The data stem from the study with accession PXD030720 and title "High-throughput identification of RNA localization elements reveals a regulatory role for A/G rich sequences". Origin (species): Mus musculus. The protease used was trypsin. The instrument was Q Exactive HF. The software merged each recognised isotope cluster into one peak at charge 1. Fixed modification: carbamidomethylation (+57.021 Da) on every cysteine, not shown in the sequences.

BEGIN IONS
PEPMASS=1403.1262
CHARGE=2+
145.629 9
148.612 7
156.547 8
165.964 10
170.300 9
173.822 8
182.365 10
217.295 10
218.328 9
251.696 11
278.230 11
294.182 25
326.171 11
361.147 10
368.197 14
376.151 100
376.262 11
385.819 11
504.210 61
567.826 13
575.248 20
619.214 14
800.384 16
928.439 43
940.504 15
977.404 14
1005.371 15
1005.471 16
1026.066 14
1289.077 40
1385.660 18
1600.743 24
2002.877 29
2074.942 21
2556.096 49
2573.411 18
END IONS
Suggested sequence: DLPYDQASWESEDVEIQDYDLFK - 0.90
Modified residues: none | Calculated mass: 2804.2341 Da | Matched intensity: 51% | Bond coverage: 7 of 22 | Species: Mus musculus | Measured neutral mass: 2804.238 Da
Peak identities: 294.182: y2 | 800.384: y6 | 928.439: y7 | 1600.743: y13 | 2002.877: y16 | 1289.077: y21 2+ | 326.171: b3 | 376.151: int PYD | 504.210: int PYDQ | 575.248: int PYDQA